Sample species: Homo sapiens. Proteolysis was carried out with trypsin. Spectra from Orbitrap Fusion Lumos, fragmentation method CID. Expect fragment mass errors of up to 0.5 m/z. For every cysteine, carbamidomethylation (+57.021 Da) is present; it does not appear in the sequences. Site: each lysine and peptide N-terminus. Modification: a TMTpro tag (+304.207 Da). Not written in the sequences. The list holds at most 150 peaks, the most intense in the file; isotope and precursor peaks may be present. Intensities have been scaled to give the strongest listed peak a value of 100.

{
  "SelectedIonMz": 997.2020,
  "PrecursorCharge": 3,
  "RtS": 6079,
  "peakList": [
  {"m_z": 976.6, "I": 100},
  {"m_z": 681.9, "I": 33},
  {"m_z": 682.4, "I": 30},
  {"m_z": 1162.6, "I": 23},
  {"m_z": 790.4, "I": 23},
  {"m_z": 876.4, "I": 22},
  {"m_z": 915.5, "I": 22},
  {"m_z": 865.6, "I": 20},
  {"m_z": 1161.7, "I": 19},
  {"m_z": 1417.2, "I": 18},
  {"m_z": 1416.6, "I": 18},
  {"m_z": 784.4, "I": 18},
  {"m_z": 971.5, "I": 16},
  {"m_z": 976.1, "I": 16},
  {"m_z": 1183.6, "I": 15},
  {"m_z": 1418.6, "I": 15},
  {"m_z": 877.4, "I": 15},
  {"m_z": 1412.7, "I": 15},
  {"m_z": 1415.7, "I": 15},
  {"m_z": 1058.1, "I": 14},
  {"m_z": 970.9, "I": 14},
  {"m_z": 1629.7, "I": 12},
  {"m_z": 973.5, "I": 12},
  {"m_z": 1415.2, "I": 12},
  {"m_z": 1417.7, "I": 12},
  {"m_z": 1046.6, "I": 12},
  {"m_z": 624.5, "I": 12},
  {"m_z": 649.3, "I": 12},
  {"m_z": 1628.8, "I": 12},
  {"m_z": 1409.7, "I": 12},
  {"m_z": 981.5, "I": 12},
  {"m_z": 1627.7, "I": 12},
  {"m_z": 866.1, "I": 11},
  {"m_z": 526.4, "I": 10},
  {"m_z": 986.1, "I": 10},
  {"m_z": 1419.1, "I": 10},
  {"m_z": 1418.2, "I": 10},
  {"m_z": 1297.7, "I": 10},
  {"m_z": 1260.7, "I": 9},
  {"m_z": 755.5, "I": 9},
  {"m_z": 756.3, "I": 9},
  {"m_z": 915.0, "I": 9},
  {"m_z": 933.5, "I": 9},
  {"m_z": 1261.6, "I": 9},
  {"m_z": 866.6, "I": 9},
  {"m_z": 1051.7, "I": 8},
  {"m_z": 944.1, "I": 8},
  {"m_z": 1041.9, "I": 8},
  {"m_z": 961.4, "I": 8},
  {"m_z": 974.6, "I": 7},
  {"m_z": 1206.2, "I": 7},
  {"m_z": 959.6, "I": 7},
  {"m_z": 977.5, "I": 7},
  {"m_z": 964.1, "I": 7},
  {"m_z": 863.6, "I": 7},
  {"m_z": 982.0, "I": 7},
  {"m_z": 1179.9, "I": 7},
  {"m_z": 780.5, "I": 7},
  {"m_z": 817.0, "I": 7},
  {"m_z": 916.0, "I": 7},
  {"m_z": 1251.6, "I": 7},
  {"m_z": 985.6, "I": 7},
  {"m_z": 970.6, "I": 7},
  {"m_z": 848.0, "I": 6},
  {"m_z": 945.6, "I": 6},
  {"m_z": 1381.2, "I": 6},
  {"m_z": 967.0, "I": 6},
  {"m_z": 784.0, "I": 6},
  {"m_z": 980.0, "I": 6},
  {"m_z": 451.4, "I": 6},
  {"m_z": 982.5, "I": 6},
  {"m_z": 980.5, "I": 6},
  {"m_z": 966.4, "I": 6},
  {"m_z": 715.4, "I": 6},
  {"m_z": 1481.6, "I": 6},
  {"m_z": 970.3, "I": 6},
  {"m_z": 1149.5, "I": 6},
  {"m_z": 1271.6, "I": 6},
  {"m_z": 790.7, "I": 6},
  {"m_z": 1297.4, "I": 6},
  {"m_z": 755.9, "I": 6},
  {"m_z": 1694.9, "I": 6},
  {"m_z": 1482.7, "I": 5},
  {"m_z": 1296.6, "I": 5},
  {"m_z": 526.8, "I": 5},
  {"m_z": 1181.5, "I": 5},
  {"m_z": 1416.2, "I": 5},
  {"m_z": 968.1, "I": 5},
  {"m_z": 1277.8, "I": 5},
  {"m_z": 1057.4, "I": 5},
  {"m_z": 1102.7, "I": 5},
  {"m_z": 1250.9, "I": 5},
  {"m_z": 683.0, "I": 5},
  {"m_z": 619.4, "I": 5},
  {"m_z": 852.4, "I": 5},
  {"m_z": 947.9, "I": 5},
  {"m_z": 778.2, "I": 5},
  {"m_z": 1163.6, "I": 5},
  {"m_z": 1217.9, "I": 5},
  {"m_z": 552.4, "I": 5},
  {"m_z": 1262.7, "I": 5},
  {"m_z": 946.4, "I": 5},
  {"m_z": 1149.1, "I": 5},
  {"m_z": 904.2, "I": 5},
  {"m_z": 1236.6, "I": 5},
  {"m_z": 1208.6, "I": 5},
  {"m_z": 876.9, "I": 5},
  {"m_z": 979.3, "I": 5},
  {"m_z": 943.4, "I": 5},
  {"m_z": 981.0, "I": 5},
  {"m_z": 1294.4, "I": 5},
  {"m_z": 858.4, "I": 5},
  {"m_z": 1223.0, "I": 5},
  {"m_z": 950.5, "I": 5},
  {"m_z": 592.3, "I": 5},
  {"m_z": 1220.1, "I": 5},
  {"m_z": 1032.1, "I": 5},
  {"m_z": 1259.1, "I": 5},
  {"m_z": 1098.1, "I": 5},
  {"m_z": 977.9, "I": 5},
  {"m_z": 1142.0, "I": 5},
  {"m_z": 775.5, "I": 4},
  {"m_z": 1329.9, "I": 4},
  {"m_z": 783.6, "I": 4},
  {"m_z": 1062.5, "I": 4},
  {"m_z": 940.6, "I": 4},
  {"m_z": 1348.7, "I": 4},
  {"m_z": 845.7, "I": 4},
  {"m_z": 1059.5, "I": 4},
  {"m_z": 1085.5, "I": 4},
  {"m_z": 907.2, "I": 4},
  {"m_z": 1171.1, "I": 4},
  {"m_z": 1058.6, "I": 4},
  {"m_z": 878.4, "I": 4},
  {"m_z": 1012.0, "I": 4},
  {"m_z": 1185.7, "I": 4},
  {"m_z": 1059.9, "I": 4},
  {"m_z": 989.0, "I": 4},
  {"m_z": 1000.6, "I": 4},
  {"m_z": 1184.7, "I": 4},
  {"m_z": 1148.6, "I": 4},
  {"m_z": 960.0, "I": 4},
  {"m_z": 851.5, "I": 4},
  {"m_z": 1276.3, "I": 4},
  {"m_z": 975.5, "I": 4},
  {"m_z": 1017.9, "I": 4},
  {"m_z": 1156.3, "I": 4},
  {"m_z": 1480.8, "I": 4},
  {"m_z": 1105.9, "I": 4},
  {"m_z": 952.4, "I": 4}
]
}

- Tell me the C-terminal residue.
  R (arginine).

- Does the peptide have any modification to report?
  No modification to report.

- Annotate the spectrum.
  - y7+, 876.4
- y10+, 1161.7
- y11+, 1260.7
- y13+, 1480.8
- y14+, 1627.7
- b3+, 980.5
- b4+, 1051.7
- b4++, 526.4
- b6++, 624.5
- b7++, 681.9
- b8++, 755.5
- b10++, 865.6
- b11++, 915.0
- b14++, 1058.1
- y8-H2O+, 973.5
- y11+ isotope, 1261.6
- y14+ isotope, 1628.8

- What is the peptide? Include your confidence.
  NEKAPVDFGYVGIDSILEQMR, 99%

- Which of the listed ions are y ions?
  y7, y10, y11, y13 and y14.

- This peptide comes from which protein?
  Septin-9 (SEPTIN9, Q9UHD8), residues 269 to 289.

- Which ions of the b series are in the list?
  b3, b4, b6, b7, b8, b10, b11 and b14.

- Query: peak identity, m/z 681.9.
  m/z 681.9 represents b7++, namely the first 7 residues (NEKAPVD), charge 2+.